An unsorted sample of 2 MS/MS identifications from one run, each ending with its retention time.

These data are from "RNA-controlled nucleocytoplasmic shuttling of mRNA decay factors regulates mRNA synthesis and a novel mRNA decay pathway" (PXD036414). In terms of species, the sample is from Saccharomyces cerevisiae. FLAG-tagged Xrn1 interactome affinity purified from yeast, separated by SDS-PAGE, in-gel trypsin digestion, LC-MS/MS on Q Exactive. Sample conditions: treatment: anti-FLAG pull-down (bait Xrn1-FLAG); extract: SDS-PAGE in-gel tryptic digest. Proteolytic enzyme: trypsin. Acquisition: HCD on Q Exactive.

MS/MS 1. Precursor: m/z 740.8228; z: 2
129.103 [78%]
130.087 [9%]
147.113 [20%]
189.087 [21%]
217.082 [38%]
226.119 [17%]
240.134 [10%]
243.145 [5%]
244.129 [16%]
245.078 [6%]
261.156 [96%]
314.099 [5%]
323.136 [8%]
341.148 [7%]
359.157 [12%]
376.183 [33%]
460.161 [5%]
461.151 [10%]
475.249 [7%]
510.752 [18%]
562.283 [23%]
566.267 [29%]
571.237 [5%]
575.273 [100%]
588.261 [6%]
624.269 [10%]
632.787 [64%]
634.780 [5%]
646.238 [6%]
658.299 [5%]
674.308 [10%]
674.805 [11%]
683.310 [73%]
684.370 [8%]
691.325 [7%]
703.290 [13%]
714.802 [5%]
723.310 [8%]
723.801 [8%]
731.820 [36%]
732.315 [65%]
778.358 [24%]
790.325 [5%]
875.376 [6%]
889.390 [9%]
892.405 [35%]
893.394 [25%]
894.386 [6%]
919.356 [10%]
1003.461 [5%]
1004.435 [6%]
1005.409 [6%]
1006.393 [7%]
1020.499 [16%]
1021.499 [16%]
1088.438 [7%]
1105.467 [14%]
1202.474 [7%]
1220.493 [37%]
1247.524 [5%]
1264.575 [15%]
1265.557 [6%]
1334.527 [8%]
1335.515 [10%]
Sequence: DTN[Deamidated]EKNSESVDNK
Match probability: 0.99
Next best: none close
Annotated peaks: 575.273 y10++; 261.156 y2; 129.103 y1-H2O; 683.310 y12++; 732.315 parent-NH3++; 632.787 y11++; 217.082 b2; 1220.493 b11; 731.820 parent-H2O++; 892.405 y8; 376.183 y3; 566.267 y10-H2O++; 778.358 y7; 562.283 y5; 189.087 a2; 147.113 y1; 510.752 y9++; 1021.499 y9 isotope; 1020.499 y9; 244.129 y2-NH3; 1264.575 y11; 1105.467 b10; 703.290 b6; 359.157 y3-NH3; 919.356 b8; 624.269 y11-NH3++; 461.151 b4; 130.087 y1-NH3; 1334.527 b12; 475.249 y4; 1006.393 b9; 1202.474 b11-H2O; 1088.438 b10-NH3; 691.325 y6; 245.078 internal N[Deamidated]E; 875.376 y8-NH3; 790.325 b7; 314.099 b3-H2O; 243.145 y2-H2O; 571.237 b5-H2O; 1003.461 y9-NH3
tR = 44.4 min

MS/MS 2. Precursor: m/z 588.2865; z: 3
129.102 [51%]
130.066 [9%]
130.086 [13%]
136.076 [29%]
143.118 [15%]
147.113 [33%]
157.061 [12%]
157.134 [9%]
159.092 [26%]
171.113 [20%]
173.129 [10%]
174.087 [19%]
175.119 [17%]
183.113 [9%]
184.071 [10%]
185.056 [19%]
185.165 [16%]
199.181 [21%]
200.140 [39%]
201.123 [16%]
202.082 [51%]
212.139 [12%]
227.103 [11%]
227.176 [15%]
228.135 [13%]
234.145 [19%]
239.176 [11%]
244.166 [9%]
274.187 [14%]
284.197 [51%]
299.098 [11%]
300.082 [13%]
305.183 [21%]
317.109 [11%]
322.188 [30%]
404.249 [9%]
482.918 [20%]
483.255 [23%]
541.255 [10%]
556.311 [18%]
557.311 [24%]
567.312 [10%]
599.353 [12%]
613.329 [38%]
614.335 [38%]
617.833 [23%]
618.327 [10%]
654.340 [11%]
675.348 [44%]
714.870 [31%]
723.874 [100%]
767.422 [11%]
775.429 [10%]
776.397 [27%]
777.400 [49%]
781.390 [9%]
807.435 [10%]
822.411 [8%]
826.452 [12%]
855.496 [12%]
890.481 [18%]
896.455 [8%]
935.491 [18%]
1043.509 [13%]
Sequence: NSDPN[Deamidated]GTHLQFFVASK
Match probability: 0.90
Next best: none close
Annotated peaks: 723.874 y13++; 129.102 y1-H2O; 202.082 b2; 675.348 y12++; 147.113 y1; 714.870 y13-H2O++; 483.255 y13+++ isotope; 617.833 y11++; 305.183 y3; 482.918 y13+++; 234.145 y2; 174.087 a2; 185.056 b2-NH3; 130.086 y1-NH3; 300.082 b3-NH3; 826.452 y7; 299.098 b3-H2O; 317.109 b3; 184.071 b2-H2O; 781.390 y14++; 404.249 y4
tR = 87.6 min